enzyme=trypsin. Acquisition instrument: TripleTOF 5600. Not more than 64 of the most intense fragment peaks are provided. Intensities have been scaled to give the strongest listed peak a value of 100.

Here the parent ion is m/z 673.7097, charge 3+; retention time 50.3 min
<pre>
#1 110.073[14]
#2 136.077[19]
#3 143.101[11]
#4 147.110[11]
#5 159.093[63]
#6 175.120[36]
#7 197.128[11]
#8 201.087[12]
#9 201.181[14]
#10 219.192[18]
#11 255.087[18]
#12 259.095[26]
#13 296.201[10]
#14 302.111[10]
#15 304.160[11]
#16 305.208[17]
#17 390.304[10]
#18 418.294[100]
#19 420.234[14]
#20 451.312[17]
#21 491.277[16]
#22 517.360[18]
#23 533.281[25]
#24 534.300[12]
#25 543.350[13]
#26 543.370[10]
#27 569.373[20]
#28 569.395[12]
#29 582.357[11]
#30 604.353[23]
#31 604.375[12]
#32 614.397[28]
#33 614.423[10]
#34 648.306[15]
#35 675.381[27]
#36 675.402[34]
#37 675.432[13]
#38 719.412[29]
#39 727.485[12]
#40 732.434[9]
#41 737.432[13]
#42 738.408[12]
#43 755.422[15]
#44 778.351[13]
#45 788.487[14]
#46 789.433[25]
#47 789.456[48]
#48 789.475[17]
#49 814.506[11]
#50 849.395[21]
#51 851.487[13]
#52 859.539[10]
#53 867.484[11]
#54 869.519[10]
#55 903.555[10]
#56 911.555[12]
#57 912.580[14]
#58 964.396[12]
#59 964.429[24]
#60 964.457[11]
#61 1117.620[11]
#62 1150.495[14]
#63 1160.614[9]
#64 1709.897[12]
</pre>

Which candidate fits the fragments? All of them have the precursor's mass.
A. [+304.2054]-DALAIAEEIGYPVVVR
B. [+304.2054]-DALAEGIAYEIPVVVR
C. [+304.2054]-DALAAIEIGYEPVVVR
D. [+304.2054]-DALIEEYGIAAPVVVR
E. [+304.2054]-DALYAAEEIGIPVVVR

A.

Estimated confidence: 99%
What each peak is: 175.120 y(1), 569.373 y(5), 732.434 y(6), 789.456 y(7), 1160.614 y(10), 420.234 b(1), 491.277 b(2), 604.353 b(3), 675.402 b(4), 788.487 b(5), 1117.620 b(8), 136.077 imm. Y, 305.208 cleaved tag